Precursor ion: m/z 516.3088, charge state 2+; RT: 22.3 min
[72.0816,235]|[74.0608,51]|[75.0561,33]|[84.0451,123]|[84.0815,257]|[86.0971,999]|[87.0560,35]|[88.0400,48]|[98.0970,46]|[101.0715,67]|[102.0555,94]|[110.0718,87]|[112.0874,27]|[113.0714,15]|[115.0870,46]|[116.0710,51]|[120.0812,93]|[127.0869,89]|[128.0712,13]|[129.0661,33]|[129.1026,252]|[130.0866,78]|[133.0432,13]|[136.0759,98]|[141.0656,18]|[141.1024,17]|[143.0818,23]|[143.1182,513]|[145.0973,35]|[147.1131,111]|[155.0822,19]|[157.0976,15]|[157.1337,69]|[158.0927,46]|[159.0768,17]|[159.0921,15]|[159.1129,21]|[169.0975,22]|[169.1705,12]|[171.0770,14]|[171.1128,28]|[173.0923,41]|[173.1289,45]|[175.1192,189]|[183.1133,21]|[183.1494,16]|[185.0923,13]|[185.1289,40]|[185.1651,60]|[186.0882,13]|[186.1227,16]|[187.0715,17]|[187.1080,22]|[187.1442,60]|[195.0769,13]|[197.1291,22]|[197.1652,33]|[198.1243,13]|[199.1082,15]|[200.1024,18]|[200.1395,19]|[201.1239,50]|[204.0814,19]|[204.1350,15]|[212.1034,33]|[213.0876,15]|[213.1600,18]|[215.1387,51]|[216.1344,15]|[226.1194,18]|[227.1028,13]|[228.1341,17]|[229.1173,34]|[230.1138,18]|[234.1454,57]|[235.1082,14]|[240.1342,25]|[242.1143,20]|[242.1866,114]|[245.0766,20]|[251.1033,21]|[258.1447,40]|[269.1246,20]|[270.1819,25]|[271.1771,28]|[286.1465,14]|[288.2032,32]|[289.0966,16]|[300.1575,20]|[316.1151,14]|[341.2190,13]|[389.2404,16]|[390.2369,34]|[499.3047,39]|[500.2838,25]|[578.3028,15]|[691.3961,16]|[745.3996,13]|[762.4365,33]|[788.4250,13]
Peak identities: [(72.0816, "imm V"), (74.0608, "imm T"), (84.0815, "imm K-17"), (86.0971, "imm L/I"), (129.1026, "y(1)-18"), (130.0866, "y(1)-17"), (143.1182, "a(1)"), (145.0973, "int(AT-28)"), (147.1131, "y(1)"), (155.0822, "int(AT-18)"), (157.0976, "int(GV)"), (159.1129, "int(VS-28)"), (169.0975, "int(VS-18)"), (171.1128, "b(1)"), (173.0923, "int(AT)"), (173.1289, "int(SL-28)"), (183.1133, "int(SL-18)"), (187.1080, "int(VS)"), (201.1239, "int(SL)"), (216.1344, "y(2)-18"), (234.1454, "y(2)"), (240.1342, "int(SLG-18)"), (242.1866, "a(2)"), (258.1447, "int(SLG)"), (270.1819, "b(2)"), (341.2190, "b(3)"), (390.2369, "y(4)"), (691.3961, "y(7)"), (762.4365, "y(8)")]
Match: (+57.02)-IVATSLGVSK (55%); or something unlisted (45%)
Precursor neutral mass: 1030.603 Da

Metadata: The protease used was trypsin. Note that fragmentation was by HCD.